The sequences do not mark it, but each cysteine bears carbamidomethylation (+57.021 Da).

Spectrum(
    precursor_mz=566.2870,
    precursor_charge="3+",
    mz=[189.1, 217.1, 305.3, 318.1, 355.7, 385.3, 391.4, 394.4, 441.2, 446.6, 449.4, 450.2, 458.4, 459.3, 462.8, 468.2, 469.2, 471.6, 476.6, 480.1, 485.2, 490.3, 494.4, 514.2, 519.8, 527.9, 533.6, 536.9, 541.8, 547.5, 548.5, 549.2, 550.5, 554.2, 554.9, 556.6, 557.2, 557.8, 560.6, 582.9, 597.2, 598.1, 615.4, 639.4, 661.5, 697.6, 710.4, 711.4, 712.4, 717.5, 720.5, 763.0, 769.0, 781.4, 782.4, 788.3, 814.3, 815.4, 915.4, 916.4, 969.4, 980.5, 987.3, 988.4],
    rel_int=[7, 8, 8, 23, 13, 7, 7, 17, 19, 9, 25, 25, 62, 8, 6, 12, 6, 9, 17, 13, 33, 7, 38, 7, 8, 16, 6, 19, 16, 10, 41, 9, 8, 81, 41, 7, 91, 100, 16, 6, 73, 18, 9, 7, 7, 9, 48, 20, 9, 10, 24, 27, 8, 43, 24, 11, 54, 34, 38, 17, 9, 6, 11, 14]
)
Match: CPSSTAILENAHGLAR [strong]
PTMs: only the fixed ones
Molecular formula: C70H117N23O24S
Precursor error: +1.7 ppm
Explained intensity: 7%
Bond coverage: 6 of 15
Protein's organism: Ceratopteris richardii
Measured neutral mass: 1695.839 Da
Explained peaks: {"480.1": "b9++", "547.5": "y10++", "560.6": "precursor-H2O+++", "582.9": "y11++", "717.5": "b7 or b14-H2O++", "720.5": "y14++", "769.0": "y15++", "980.5": "y9"}

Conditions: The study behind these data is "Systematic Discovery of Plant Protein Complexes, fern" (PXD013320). Sample source (organism): Ceratopteris richardii. Protease for the digest: trypsin. Acquisition instrument: Orbitrap Fusion. Fragment tolerance: 0.5 m/z.